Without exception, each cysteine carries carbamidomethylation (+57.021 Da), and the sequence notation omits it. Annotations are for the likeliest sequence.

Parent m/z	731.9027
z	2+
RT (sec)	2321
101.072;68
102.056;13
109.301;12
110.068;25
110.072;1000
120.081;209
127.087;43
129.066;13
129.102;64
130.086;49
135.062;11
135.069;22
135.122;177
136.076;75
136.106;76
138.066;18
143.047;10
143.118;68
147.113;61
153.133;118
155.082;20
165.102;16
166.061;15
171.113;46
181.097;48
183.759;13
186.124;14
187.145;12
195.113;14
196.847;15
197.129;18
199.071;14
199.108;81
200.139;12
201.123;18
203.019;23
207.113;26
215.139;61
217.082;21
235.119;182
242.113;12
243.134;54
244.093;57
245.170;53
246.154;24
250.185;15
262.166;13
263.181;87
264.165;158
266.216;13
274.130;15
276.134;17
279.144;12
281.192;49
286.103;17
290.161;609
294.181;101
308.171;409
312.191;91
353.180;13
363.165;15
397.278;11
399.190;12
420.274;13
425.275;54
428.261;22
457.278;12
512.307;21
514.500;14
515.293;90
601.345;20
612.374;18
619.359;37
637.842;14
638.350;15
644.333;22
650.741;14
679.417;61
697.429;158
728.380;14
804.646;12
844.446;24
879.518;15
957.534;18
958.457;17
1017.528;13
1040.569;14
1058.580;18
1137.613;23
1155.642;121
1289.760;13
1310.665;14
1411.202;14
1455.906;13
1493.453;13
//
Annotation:
y1+ +K[+6.0201]	153.133
y2+ +Q	281.192
y3+ +F	428.261
y4+ +S	515.293
y5+ +E	644.333
y7+ +IS	844.446
y8+ +I	957.534
y9+ +T	1058.580
y10+ +P	1155.642
b2+ +GI	171.113
b3+ +H	308.171
b6+ +PTI	619.359
b12+	1310.665
y1-H2O+	135.122
y1-NH3+	136.106
y2-H2O+	263.181
y2-NH3+	264.165
y9-H2O+	1040.569
y10-H2O+	1137.613
y11-H2O++	637.842
b3-H2O+	290.161
b6-H2O+	601.345
b10-H2O+	1017.528
a2+	143.118
internal-PT-H2O	181.097
internal-TI-CO	187.145
internal-TI-H2O	197.129
internal-SE-H2O	199.071
internal-PT	199.108
internal-IS	201.123
internal-TI	215.139
internal-SE	217.082
internal-HP	235.119
internal-FQ	276.134
internal-PTI-H2O	294.181
internal-PTI	312.191
internal-SFQ	363.165
internal-PTII	425.275
internal-PTIIS	512.307
imm(Q)	101.072
imm(E)	102.056
imm(H)	110.072
imm(F)	120.081
y11-H2O++ isotope	638.350
Call: GIHPTIISESFQK[+6.0201]
Reliability: firm, 99%
Modified residues: a heavy SILAC label on K13 | Chemical formula: C60[13C]6H105N17O20 | Calculated mass: 1461.7923 Da | Protein: T-complex protein 1 subunit delta (Cct4, P80315) | Location: 127-139 | Measured neutral mass: 1461.791 Da | Stretches of unproven order: G1-I2, I7-S8

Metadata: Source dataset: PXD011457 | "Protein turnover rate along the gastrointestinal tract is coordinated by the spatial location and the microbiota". The sample comes from Mus musculus. The sample: treatment: germ-free. Proteolysis was carried out with trypsin. Fragmentation mode: HCD.